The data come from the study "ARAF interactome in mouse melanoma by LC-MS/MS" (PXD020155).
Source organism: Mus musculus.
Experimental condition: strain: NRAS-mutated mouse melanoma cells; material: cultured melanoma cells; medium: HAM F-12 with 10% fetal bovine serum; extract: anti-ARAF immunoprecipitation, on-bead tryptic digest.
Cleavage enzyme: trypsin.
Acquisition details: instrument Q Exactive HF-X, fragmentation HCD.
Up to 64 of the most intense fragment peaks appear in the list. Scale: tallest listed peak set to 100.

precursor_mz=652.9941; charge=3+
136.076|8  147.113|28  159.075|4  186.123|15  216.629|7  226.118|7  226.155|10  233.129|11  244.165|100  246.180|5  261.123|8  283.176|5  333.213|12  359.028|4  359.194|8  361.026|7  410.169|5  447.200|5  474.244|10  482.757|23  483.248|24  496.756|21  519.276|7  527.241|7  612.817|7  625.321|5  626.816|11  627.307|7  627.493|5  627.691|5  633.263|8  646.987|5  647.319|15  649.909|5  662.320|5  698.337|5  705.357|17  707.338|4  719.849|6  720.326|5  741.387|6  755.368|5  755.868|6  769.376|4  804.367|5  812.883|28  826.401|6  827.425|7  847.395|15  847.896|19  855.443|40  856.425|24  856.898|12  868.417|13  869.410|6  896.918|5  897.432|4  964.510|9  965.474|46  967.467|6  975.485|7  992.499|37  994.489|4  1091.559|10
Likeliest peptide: GSLRQQANHPYWADSVK - 0.99
Elemental formula: C86H129N27O26
Calculated mass: 1955.9602 Da
Matched intensity: 56%
Backbone bonds with an ion: 10 of 16
Organism: Mus musculus
Explained peaks:
147.113,y1
246.180,y2
333.213,y3
519.276,y5
705.357,y6
868.417,y7
965.474,y8
483.248,y8^2
741.387,b7
855.443,b8
992.499,b9
496.756,b9^2
626.816,b11^2
719.849,b12^2
755.368,b13^2
812.883,b14^2
975.485,b9-NH3
804.367,b14-NH3^2
847.395,b15-H2O^2
847.896,b15-NH3^2
896.918,b16-H2O^2
897.432,b16-NH3^2
964.510,a9
646.987,p-H2O^3
647.319,p-NH3^3
233.129,int PY-CO
261.123,int PY
447.200,int PYW
633.263,int PYWAD
136.076,Imm-Y
755.868,b13^2 13C